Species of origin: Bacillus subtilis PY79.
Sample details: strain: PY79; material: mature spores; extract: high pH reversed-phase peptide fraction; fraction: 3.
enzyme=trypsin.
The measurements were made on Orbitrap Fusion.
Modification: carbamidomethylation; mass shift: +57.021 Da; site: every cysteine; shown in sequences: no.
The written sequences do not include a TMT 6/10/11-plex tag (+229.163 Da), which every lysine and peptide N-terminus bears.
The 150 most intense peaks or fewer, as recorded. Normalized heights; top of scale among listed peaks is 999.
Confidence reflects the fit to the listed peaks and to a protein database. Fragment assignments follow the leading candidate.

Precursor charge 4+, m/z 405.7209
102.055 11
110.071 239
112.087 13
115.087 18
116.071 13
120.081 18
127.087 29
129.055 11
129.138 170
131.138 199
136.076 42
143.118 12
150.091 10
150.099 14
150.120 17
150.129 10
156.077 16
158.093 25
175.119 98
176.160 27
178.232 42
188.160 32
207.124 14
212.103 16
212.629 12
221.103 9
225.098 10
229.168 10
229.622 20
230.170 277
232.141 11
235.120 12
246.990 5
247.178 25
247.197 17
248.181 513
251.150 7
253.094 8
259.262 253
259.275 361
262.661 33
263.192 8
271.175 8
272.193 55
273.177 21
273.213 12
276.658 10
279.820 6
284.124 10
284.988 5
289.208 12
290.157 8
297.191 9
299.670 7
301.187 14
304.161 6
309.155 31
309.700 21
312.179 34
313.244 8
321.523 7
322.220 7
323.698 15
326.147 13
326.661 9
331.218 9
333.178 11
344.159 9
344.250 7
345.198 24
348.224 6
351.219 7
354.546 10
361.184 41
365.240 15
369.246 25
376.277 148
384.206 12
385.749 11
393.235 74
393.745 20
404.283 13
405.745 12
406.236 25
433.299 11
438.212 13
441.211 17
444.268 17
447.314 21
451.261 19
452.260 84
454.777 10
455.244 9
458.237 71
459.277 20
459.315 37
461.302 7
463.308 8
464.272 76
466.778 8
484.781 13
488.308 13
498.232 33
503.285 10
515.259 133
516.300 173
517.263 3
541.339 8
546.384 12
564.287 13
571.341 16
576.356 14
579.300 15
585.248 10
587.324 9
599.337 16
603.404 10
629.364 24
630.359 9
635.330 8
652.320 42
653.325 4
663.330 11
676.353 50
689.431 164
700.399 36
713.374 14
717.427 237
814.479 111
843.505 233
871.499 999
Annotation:
ion	m/z
b6	871.50
intact tag	230.17
imm(H)	110.07
b4	717.43
a6	843.51
reporter	131.14
reporter	129.14
a4	689.43
y5	515.26
b5	814.48
y1	175.12
y4	458.24
y6	652.32
imm(Y)	136.08
y3	361.18
b4-NH3	700.40
y5-NH3	498.23
y1-NH3	158.09
b3-NH3	629.36
y4 2+	229.62
y4-NH3	441.21
internal GPG	212.10
b3 2+	323.70
b7 2+	484.78
imm(R-NH3)	112.09
internal PGQ(deam)	284.12
y6 2+	326.66
y3-NH3	344.16
y2	304.16
y6 isotope	653.33
Peptide matches:
* RPYAPGPHGPGQ(deam)R (98%)
Modifications: deamidation on Q12 | Calculated mass: 1618.8531 Da | Error: +0.9 ppm | Matched intensity: 52% | Cleavages seen: 10 of 12 | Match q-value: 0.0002 | From protein: Small ribosomal subunit protein uS4 (rpsD, P21466) | Residues: 29-41 | Organism: Bacillus subtilis | Order taken from the database: R1-Y3